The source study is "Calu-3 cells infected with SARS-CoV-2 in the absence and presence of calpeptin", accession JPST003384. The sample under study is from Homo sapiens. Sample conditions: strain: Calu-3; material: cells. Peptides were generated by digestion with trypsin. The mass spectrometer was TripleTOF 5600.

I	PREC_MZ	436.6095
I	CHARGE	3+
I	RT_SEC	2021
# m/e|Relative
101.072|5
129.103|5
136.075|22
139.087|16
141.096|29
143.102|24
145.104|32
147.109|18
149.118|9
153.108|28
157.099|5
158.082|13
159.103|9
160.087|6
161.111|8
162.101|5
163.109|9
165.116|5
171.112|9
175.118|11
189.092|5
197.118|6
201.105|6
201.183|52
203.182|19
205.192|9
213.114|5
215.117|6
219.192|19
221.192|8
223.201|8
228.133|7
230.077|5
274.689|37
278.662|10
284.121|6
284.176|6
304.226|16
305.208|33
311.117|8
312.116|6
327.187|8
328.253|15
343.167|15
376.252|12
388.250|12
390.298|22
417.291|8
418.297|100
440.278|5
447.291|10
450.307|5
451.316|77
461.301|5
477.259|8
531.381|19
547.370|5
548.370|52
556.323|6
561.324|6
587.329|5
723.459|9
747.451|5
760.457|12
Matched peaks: y(1) = 451.316; y(2) = 548.370; y(2) 2+ = 274.689; b(1) = 418.297; b(2) = 531.381; b(5) = 760.457; a(1) = 390.298; IGG internal = 228.133; GGD internal = 230.077
ID: [iTRAQ8plex]-IIGGDPK[iTRAQ8plex] [85%]
Mass error: -0.3 ppm; Share of listed intensity explained: 34%; Taxon: Homo sapiens; Precursor neutral mass: 1306.807 Da; Order taken from the database: G3-D5